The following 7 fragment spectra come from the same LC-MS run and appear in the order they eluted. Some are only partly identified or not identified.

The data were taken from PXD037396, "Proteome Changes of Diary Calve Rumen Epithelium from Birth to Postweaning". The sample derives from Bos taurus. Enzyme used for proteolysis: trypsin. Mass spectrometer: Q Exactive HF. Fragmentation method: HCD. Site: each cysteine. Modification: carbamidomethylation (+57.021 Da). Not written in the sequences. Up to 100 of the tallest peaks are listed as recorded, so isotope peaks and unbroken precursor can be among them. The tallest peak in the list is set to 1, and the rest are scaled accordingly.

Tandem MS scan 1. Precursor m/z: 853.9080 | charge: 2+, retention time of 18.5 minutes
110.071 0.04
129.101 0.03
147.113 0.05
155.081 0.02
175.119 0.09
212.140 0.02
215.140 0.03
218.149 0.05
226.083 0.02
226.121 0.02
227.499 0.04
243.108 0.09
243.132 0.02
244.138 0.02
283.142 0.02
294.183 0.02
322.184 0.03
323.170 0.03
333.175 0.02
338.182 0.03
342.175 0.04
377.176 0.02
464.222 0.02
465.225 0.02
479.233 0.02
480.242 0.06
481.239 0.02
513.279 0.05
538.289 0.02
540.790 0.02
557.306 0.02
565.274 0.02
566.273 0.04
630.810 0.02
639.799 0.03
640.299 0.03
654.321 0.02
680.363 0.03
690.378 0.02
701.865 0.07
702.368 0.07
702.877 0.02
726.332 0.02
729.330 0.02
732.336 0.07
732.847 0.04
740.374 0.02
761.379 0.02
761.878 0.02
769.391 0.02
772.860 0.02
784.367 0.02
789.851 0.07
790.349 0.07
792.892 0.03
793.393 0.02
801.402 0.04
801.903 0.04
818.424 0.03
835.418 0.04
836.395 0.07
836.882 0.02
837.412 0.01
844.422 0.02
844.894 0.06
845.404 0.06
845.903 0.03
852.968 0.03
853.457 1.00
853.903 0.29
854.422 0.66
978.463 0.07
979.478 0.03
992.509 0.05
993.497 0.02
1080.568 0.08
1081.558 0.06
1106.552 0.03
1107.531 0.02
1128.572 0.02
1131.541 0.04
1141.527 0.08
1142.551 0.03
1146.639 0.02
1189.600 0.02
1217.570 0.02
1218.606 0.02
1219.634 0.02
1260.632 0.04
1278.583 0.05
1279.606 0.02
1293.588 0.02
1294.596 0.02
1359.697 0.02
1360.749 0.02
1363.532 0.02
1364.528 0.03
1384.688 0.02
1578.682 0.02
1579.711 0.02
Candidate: KN(deam)GQHYCGASLISDR
Match confidence: strong
Modifications: deamidation on N2 | Matched intensity: 23% | Residues the ladder does not order: G3-Q4, G8-A9, S10-I12, S13-D14
Ion assignments:
ion	m/z
immonium H	110.071
y(1)	175.119
b(2)-18	226.121
b(3)-18	283.142
y(3)	377.176
b(5)	566.273
y(11)(2+)	639.799
y(11)(2+) iso1	640.299
y(6)	690.378
b(6)	729.330
y(13)(2+)	732.336
y(14)(2+)	789.851
y(14)(2+) iso1	790.349
y(8)-17	801.402
y(8)	818.424
p-18(2+)	844.894
p(2+)	853.903
y(9)	978.463
y(10)	1141.527
y(11)	1278.583
y(14)	1578.682

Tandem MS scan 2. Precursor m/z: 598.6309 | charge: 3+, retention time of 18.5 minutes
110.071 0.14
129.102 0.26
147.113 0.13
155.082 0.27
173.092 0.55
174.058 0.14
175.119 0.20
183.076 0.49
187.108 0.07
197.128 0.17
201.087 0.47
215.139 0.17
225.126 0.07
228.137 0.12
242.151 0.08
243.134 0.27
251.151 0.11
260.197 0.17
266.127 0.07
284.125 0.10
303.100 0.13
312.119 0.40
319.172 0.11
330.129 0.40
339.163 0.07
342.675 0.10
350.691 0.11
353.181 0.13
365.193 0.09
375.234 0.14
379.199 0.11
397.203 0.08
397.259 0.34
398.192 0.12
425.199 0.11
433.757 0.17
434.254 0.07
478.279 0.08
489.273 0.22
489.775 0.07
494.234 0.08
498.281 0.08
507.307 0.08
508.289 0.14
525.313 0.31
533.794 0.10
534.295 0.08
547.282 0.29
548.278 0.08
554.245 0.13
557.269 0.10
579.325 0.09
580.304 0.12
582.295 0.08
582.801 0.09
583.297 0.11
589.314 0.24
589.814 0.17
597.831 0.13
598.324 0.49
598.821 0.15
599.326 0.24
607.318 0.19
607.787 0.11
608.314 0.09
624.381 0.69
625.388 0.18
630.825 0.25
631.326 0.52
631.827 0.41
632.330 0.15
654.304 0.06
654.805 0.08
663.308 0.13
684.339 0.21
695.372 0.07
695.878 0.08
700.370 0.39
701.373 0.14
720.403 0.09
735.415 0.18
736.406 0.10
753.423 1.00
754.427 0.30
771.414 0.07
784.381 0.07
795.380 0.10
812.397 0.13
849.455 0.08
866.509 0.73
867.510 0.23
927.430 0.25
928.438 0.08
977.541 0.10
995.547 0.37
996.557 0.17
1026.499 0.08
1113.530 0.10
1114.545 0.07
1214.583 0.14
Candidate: VQQLQ(-nh3)TSVDQHGDSLR
Match confidence: weak
Alternatives: VQQ(-nh3)LQTSVDQHGDSLR, very weak
Ion assignments for the first candidate:
ion	m/z
immonium H	110.071
y(1)	175.119
b(2)	228.137
b(3)-17	339.163
y(6)(2+)	342.675
y(3)	375.234
y(7)-17(2+)	398.192
y(5)	547.282
y(10)(2+)	557.269
b(5)	580.304
y(11)(2+)	607.787
y(12)-18(2+)	654.304
y(12)-17(2+)	654.805
y(12)(2+)	663.308
y(6)	684.339
y(7)-17	795.380
y(7)	812.397
b(8)-18	849.455
y(8)	927.430
y(8) iso1	928.438
y(9)	1026.499
y(10)	1113.530
y(11)	1214.583

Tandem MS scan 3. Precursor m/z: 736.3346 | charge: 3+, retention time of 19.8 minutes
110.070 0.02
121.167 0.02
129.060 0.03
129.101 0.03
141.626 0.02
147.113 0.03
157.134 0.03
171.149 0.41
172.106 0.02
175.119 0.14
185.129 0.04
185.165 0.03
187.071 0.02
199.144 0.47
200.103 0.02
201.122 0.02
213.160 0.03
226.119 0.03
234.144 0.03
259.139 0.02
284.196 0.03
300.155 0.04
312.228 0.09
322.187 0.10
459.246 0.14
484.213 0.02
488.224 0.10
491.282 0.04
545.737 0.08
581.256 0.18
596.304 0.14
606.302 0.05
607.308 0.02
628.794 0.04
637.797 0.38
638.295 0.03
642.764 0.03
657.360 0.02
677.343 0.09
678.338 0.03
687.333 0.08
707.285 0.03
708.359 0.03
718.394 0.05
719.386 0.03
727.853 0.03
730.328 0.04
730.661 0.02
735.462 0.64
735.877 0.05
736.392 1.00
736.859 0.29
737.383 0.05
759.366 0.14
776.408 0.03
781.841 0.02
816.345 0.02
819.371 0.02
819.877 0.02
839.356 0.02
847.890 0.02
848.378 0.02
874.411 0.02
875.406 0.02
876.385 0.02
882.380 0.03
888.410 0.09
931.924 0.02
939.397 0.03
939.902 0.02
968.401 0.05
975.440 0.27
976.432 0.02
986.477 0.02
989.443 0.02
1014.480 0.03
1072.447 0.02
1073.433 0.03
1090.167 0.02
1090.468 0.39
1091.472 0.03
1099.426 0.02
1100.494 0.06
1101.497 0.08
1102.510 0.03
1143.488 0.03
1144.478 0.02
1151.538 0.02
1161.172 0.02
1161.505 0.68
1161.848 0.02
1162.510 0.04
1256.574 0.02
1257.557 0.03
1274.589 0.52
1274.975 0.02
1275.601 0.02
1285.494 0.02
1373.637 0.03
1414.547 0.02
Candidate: QAQQERDEMADEVAN(deam)GSLSK
Match confidence: strong
Modifications: deamidation on N15 | Matched intensity: 9% | Residues the ladder does not order: Q1-A2, E5-E12, G16-L18
Ion assignments:
ion	m/z
y(1)-18	129.101
y(1)	147.113
a(2)	172.106
b(2)	200.103
y(2)	234.144
b(8)-18(2+)	484.213
y(5)	491.282
y(6)	606.302
y(6) iso1	607.308
b(11)-18(2+)	642.764
y(7)	677.343
b(12)-18(2+)	707.285
p-18(3+)	730.328
p-18(3+) iso1	730.661
y(8)	776.408
b(7)-17	839.356
y(16)(2+)	876.385
y(9)-17	888.410
y(17)-17(2+)	931.924
b(8)-17	968.401
b(9)-17	1099.426
b(11)-17	1285.494
b(12)-17	1414.547

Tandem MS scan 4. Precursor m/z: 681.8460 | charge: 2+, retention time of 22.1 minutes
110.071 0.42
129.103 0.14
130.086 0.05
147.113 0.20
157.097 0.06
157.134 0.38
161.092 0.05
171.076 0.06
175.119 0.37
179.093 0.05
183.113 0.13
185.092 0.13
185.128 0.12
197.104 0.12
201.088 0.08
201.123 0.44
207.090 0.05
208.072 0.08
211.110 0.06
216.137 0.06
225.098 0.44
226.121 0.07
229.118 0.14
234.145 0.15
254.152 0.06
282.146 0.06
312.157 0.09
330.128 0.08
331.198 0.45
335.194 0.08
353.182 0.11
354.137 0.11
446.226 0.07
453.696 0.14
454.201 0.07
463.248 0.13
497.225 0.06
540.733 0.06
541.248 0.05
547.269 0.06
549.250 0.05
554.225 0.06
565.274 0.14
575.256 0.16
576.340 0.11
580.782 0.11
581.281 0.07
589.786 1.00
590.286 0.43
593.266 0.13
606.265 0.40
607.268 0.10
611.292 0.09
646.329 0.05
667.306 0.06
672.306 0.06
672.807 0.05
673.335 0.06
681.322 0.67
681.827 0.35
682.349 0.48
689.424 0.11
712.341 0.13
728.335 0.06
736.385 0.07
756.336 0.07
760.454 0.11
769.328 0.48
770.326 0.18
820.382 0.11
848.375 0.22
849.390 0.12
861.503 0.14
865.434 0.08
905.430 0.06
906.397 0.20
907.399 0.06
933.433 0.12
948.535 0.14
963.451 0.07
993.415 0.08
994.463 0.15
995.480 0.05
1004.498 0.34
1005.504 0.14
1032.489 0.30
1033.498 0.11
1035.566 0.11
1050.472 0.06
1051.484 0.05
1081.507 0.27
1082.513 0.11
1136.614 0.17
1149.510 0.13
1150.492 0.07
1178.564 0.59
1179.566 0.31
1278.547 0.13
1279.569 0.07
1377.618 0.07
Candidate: not identified

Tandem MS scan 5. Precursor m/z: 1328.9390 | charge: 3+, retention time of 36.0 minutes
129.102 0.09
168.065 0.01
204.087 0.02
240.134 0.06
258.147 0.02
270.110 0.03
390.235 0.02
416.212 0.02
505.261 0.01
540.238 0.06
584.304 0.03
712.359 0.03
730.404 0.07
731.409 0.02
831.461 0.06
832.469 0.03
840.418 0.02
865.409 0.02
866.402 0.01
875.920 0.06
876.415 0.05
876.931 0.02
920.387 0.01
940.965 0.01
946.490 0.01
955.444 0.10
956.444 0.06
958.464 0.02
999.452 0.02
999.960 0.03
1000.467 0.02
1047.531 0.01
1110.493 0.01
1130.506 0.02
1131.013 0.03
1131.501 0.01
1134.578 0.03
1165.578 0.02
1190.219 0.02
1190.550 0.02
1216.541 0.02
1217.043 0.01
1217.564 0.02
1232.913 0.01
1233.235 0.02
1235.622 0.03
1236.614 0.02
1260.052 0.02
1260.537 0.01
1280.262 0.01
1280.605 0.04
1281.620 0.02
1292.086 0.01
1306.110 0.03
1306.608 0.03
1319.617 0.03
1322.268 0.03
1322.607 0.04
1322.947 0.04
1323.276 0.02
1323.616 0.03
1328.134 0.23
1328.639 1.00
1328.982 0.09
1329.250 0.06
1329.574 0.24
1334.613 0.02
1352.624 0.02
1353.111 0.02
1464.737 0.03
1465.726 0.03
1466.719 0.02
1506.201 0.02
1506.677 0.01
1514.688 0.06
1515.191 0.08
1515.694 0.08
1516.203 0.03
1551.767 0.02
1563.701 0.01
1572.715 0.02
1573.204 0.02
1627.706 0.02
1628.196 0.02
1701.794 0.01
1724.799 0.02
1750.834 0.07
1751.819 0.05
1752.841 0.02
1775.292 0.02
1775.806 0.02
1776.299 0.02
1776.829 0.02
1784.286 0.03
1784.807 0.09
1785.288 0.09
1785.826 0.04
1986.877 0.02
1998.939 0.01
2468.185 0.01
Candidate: ASEKPAGAQDPIDALSGDFDSCPSTTETSTDTPKDKDK via the M+2 peak
Match confidence: very strong
Modifications: only the fixed ones | Matched intensity: 42% | Residues the ladder does not order: A1-K4, P5-A6, G7-A8, P11-I12, A14-L15, G17-D18, F19-D20, S21-C22, P23-T25, T26-E27, P33-K34, K36-K38
Ion assignments:
ion	m/z
y(1)-18	129.102
int. EK-18	240.134
int. EK	258.147
b(3)-18	270.110
y(3)	390.235
b(4)	416.212
y(4)	505.261
int. PAGAQD	540.238
b(6)	584.304
b(8)	712.359
y(6)	730.404
y(6) iso1	731.409
y(7)	831.461
y(7) iso1	832.469
b(9)	840.418
y(16)(2+)	875.920
y(16)(2+) iso1	876.415
y(8)	946.490
b(10)	955.444
b(10) iso1	956.444
y(18)(2+)	999.452
y(18)(2+) iso1	999.960
y(18)(2+) iso2	1000.467
y(9)	1047.531
y(20)(2+)	1130.506
y(20)(2+) iso1	1131.013
y(10)	1134.578
b(12)	1165.578
y(22)(2+)	1216.541
y(22)(2+) iso1	1217.043
y(11)	1235.622
y(23)(2+)	1260.052
b(13)	1280.605
p-18(3+)	1322.268
p-18(3+) iso1	1322.607
p-18(3+) iso2	1322.947
p-18(3+) iso3	1323.276
b(14)-17	1334.613
b(15)	1464.737
y(13)	1465.726
y(13) iso1	1466.719
y(28)(2+)	1514.688
y(28)(2+) iso1	1515.191
y(28)(2+) iso2	1515.694
y(28)(2+) iso3	1516.203
b(16)	1551.767
y(29)-17(2+)	1563.701
y(30)-17(2+)	1627.706
y(30)-17(2+) iso1	1628.196
y(16)	1750.834
y(34)-18(2+)	1775.292
y(34)-18(2+) iso1	1775.806
y(34)-18(2+) iso2	1776.299
y(34)(2+)	1784.286

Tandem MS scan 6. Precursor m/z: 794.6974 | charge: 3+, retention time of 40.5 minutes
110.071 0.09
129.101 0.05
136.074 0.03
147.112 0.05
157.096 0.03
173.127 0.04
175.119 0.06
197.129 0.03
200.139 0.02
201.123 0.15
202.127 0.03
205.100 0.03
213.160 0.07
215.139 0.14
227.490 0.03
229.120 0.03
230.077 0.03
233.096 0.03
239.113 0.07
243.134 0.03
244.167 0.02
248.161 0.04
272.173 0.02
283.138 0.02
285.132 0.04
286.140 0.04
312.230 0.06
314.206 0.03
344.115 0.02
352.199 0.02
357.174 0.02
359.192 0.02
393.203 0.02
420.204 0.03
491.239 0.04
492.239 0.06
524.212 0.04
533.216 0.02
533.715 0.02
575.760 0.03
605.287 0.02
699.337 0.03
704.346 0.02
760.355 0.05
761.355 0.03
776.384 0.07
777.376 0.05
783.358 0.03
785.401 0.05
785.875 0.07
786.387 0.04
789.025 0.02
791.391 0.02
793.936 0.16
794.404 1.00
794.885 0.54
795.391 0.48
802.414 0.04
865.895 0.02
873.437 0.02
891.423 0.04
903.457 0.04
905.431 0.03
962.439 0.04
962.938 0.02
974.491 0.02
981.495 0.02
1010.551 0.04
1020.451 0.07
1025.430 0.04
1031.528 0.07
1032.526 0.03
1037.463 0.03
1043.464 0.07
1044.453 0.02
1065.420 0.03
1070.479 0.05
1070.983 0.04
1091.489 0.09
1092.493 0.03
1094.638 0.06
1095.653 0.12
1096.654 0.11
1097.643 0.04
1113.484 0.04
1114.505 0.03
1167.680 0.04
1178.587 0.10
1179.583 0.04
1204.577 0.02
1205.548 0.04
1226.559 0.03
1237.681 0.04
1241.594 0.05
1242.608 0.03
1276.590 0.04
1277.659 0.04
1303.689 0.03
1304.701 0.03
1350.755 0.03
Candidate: ELTDGHFENILADNSVNDQTK + a sodium ion in place of a proton (+21.982 Da) (site open)
Match confidence: strong
Ion assignments:
ion	m/z
immonium H	110.071
y(1)-18	129.101
y(1)	147.112
a(2)	215.139
b(2)	243.134
y(2)	248.161
y(3)-17	359.192
y(4)	491.239
int. E(na)NIL	492.239
b(9)-18(2+)	524.212
b(9)(2+)	533.216
b(9)(2+) iso1	533.715
y(5)	605.287
y(6)	704.346
y(14)-17(2+)	783.358
y(7)	791.391
y(8)	905.431
y(17)(2+)	962.439
y(17)(2+) iso1	962.938
y(9)	1020.451
b(9)	1065.420
y(19)(2+)	1070.479
y(19)(2+) iso1	1070.983
y(10)	1091.489
y(10) iso1	1092.493
y(11)	1204.577

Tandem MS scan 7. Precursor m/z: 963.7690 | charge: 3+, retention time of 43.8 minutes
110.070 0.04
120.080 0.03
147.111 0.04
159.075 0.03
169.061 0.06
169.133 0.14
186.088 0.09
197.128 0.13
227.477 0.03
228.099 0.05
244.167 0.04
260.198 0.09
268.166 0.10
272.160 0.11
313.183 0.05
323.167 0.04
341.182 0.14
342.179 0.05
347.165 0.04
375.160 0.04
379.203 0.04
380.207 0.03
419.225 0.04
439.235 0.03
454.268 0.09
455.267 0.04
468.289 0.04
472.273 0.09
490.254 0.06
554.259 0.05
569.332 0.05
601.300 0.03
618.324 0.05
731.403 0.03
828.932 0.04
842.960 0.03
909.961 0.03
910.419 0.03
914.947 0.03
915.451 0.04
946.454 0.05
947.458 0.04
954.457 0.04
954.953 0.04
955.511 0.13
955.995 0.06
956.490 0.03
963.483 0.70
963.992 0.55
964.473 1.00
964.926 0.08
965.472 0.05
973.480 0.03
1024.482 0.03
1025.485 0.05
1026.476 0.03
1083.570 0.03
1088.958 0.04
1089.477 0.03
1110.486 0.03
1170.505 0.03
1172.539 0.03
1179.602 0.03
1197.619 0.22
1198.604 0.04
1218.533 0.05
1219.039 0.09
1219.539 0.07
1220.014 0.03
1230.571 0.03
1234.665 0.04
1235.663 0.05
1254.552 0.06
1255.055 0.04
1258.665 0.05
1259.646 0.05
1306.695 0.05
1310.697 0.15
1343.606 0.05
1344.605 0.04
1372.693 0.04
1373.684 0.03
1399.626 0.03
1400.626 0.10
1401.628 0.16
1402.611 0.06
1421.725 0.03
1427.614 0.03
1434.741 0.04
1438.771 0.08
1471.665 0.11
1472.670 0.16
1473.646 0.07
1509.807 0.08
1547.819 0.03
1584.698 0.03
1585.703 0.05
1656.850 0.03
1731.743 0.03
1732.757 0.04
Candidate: GQPVAPYN(deam)TTQFLMDDHDQEEPDLK
Match confidence: weak
Alternatives: GQPVAPYNTTQFLMDDHDQ(deam)EEPDLK, very weak; GQPVAPYNTTQ(deam)FLMDDHDQEEPDLK, very weak
Ion assignments for the first candidate:
ion	m/z
immonium H	110.070
immonium F	120.080
y(1)	147.111
b(2)-17	169.061
b(2)	186.088
y(2)	260.198
y(4)-18	454.268
y(4)-18 iso1	455.267
y(4)	472.273
y(18)(2+)	1088.958
y(9)	1110.486
y(19)(2+)	1170.505
y(20)(2+)	1219.039
y(20)(2+) iso1	1219.539
y(21)(2+)	1254.552
y(21)(2+) iso1	1255.055
y(23)-18(2+)	1343.606
y(13)	1584.698
y(13) iso1	1585.703
y(14)	1731.743
y(14) iso1	1732.757